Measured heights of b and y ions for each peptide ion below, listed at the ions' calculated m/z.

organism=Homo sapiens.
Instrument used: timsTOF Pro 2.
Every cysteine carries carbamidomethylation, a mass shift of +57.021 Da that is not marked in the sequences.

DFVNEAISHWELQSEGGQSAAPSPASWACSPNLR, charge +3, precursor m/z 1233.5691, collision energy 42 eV
499.299 19 y4
586.331 100 y5
721.846 71 y13^2+
757.364 78 y14^2+
789.378 60 b7
817.398 21 y7
836.399 17 y16^2+
1014.458 36 b18^2+
1021.971 62 y20^2+
1129.011 69 b21^2+
1129.516 81 y22^2+
1345.632 22 y12
1441.654 17 b27^2+
1441.675 48 b12
1442.684 64 y13
1569.733 21 b13
1656.765 17 b14

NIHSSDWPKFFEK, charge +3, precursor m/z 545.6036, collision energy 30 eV
365.193 66 b3
398.224 90 y6^2+
423.224 86 y3
491.263 39 y7^2+
570.292 65 y4
592.293 14 y9^2+
635.809 99 y10^2+
654.284 45 b6
698.387 15 y5
704.338 46 y11^2+
795.440 45 y6
840.363 100 b7
981.519 65 y7
1270.610 30 y10

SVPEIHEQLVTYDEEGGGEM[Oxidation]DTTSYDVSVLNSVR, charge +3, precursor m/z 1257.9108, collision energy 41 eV
361.219 46 y3
792.389 18 b7
873.515 89 y8
1001.955 89 y19^2+
1132.600 40 b10
1233.647 100 b11
1267.547 60 b23^2+
1320.566 37 y24^2+
1396.711 37 b12
1450.109 81 b26^2+
1490.672 18 y27^2+
1511.738 18 b13
1555.193 23 y28^2+
1640.780 42 b14

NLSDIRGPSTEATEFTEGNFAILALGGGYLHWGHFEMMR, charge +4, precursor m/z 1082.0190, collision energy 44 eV
430.193 30 b4
437.200 11 y3
521.270 100 b10^2+
621.310 25 b12^2+
671.833 59 b13^2+
699.378 34 b6
736.355 66 b14^2+
839.374 53 y14^2+
850.370 26 y6
860.413 14 b16^2+
895.916 46 y15^2+
907.391 67 y7
953.445 14 b18^2+
987.977 26 y17^2+
1010.466 66 b19^2+
1041.532 11 b10
1044.519 74 y18^2+
1080.037 36 y19^2+
1084.000 61 b20^2+
1093.471 26 y8
1119.519 11 b21^2+
1153.572 57 y20^2+
1176.061 34 b22^2+
1210.593 64 y21^2+
1239.104 14 y22^2+
1241.612 13 b12
1303.625 13 y23^2+
1354.149 49 y24^2+
1427.683 39 y25^2+
1471.702 30 b14
1492.205 13 y26^2+
1542.728 11 y27^2+
1618.771 16 b15